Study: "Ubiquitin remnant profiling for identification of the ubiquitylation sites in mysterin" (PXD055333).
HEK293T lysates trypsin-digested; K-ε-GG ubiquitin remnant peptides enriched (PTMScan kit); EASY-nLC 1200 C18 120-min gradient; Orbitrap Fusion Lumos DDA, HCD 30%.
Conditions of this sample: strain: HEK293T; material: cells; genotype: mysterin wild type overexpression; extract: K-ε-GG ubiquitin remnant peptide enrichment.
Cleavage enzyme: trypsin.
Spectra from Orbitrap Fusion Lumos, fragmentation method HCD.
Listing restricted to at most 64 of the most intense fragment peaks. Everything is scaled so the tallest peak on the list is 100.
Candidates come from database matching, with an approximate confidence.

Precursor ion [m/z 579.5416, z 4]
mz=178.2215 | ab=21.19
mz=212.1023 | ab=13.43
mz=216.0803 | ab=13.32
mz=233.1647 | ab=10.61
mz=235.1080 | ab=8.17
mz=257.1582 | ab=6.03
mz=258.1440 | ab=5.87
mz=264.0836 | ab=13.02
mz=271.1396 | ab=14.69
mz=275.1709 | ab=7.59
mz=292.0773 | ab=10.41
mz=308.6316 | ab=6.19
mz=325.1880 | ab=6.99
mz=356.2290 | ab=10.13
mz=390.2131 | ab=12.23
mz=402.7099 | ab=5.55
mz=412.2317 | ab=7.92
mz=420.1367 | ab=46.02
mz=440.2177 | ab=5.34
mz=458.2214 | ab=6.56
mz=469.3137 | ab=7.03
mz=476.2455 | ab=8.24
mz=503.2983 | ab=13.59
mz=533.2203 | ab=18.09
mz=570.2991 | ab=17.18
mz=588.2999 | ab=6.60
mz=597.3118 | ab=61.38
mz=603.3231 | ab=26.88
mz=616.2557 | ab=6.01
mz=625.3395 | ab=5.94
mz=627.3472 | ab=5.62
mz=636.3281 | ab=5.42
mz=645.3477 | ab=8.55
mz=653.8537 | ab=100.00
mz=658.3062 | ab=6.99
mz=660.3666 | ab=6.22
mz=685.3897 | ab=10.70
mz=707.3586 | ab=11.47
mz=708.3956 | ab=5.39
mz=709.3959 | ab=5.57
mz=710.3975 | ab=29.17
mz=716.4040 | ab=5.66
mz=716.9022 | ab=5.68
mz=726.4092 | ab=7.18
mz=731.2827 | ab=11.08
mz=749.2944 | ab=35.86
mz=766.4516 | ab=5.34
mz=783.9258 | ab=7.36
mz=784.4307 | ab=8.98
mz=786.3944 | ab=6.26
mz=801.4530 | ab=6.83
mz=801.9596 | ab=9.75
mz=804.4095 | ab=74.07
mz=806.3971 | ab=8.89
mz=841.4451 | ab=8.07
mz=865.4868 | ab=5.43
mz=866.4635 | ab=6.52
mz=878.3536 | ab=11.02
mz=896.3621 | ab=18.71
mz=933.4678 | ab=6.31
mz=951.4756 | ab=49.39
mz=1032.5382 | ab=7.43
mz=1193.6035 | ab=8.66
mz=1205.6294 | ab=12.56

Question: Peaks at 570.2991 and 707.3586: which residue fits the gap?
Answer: Difference 137.0595, in line with histidine (H) (residue mass 137.0589).

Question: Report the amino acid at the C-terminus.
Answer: That is lysine (K).

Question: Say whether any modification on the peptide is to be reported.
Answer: Yes, specifically carbamidomethylation on C1 and a diglycine remnant of ubiquitin on K10.

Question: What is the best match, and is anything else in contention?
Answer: C[+57.0215]MQLTDFILK[+114.0429]FPHSAHQK
Certainty: 99%

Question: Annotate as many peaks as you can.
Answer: y2-H2O+ at 257.1582, y2-NH3+ at 258.1440, a2+ at 264.0836, y2+ at 275.1709, b2+ at 292.0773, internal-LK[+114.0429] at 356.2290, internal-K[+114.0429]F at 390.2131, y7++ at 402.7099, y3+ at 412.2317, b3+ at 420.1367, internal-QLTD at 458.2214, internal-ILK[+114.0429] at 469.3137, y8++ at 476.2455, internal-LK[+114.0429]F at 503.2983, b4+ at 533.2203, y5+ at 570.2991, y9++ at 597.3118, b5-H2O+ at 616.2557, y10++ at 653.8537, internal-PHSAHQ at 658.3062, y6+ at 707.3586, y11++ at 710.3975, b6-H2O+ at 731.2827, b6+ at 749.2944, y12++ at 783.9258, y12++ iso1 at 784.4307, y7-H2O+ at 786.3944, y7+ at 804.4095, y13++ at 841.4451, b7-H2O+ at 878.3536, b7+ at 896.3621, y8-H2O+ at 933.4678, y8+ at 951.4756

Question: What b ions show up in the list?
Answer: b2, b3, b4, b6 and b7.